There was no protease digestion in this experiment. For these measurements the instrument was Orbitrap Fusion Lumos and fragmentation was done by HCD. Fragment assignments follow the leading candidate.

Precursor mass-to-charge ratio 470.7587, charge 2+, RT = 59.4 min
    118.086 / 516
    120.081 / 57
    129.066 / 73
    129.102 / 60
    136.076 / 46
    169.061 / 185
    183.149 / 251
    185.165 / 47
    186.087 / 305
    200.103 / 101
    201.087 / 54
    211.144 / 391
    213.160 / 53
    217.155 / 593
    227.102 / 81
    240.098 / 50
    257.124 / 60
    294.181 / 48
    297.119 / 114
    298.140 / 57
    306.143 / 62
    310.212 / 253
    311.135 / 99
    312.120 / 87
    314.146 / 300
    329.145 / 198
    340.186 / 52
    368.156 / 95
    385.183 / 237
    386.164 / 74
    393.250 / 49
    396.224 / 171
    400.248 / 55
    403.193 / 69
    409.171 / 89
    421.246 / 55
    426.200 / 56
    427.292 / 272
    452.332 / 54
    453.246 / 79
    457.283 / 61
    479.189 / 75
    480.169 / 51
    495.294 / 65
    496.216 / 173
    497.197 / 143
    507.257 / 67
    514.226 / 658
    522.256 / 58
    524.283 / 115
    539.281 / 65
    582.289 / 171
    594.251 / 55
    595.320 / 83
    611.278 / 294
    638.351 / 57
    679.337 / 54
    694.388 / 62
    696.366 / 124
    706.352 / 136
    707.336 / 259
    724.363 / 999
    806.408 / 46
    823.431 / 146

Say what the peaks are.
118.086 → y1
217.155 → y2
427.292 → y4
186.087 → b2
314.146 → b3
385.183 → b4
514.226 → b5
611.278 → b6
724.363 → b7
823.431 → b8
169.061 → b2-NH3
297.119 → b3-NH3
368.156 → b4-NH3
496.216 → b5-H2O
497.197 → b5-NH3
594.251 → b6-NH3
706.352 → b7-H2O
707.336 → b7-NH3
806.408 → b8-NH3
696.366 → a7
183.149 → PL-CO internal
185.165 → LV-CO internal
200.103 → QA internal
201.087 → AE internal
211.144 → PL internal
213.160 → LV internal
227.102 → EP internal
257.124 → QQ internal
298.140 → AEP internal
310.212 → PLV internal
311.135 → QAE-H2O internal
329.145 → QAE internal
340.186 → EPL internal
426.200 → QAEP internal

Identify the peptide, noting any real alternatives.
GQQAEPLVV
Conf.: high

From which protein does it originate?
Disabled homolog 2 (DAB2, P98082), residues 152 to 160.

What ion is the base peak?
m/z 724.363 is assigned as b7, that is, the first 7 residues (GQQAEPL), charge 1+.